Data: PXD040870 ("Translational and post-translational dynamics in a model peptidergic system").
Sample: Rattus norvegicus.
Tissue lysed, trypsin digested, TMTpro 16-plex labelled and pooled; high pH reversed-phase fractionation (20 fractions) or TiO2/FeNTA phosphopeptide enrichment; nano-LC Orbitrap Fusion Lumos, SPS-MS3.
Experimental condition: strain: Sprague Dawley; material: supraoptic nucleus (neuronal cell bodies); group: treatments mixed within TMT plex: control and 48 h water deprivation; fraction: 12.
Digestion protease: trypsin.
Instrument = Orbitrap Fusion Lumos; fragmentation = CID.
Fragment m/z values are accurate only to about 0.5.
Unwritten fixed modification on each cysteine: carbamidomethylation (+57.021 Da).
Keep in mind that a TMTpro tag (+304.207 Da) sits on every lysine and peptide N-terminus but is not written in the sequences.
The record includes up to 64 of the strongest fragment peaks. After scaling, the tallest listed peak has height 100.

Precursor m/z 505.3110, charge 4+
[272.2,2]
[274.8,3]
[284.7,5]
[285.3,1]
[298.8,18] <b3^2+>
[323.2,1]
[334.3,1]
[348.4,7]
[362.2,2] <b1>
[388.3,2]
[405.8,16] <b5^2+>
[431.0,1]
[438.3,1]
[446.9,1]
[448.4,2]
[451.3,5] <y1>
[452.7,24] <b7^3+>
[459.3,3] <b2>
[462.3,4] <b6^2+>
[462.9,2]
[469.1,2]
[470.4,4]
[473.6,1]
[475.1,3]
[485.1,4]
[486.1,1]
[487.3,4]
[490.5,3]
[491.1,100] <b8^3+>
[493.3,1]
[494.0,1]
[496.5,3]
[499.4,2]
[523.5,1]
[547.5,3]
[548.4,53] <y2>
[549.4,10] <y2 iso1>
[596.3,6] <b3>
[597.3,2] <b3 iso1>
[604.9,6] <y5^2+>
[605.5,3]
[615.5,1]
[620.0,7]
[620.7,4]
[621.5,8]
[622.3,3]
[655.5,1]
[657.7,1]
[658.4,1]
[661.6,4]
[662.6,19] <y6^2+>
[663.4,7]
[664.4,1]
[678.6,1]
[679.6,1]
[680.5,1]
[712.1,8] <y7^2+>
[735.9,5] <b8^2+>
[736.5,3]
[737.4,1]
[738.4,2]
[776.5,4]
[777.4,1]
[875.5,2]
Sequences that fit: {"GPHVDLKDPK": "confident"}
Molecular formula: C73[13C]21H155N17[15N]6O24
Mass error: +0.3 ppm
Explained intensity: 69%
Backbone bonds with an ion: 9 of 9
Organism: Rattus norvegicus
Measured neutral mass: 2017.215 Da